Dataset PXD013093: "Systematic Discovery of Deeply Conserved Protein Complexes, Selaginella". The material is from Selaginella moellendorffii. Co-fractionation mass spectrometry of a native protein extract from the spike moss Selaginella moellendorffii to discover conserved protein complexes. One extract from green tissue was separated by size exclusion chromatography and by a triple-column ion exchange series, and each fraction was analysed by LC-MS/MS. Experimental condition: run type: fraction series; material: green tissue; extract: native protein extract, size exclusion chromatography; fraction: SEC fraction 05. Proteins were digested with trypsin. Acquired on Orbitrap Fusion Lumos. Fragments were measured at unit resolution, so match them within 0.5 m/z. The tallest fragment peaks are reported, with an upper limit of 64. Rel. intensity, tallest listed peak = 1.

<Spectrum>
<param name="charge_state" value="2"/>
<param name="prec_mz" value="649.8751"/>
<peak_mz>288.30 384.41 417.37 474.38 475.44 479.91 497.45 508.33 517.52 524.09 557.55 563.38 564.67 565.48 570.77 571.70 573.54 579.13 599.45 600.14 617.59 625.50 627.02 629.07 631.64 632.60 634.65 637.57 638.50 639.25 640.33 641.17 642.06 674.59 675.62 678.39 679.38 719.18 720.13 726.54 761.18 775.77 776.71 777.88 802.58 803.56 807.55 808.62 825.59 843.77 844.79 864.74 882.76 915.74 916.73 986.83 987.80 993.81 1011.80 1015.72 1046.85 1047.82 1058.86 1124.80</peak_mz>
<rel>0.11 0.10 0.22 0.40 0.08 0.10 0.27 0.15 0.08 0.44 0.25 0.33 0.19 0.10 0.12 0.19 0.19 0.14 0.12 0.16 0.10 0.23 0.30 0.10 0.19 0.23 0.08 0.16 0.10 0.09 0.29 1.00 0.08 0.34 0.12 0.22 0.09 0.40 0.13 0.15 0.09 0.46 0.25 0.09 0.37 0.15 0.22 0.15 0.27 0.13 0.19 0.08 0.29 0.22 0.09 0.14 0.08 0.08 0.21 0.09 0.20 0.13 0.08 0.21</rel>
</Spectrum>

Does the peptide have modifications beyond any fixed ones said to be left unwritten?
The answer is no.

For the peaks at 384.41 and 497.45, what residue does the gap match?
A gap of 113.04 fits leucine or isoleucine (L/I), residue mass 113.08.

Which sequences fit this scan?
{"AAVAALQTVGELR": "99%"}

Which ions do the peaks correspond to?
288.30 -> y_2; 384.41 -> b_5; 417.37 -> y_3; 474.38 -> y_4; 475.44 -> y_4 isotope; 497.45 -> b_6; 573.54 -> y_5; 579.13 -> y_11²⁺; 625.50 -> b_7; 641.17 -> precursor-H2O²⁺; 674.59 -> y_6; 675.62 -> y_6 isotope; 726.54 -> b_8; 802.58 -> y_7; 803.56 -> y_7 isotope; 807.55 -> b_9-H2O; 825.59 -> b_9; 882.76 -> b_10; 915.74 -> y_8; 916.73 -> y_8 isotope; 986.83 -> y_9; 987.80 -> y_9 isotope; 1011.80 -> b_11; 1124.80 -> b_12

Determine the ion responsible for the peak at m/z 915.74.
The ion at m/z 915.74 is y_8, corresponding to the last 8 residues (LQTVGELR), charge 1+.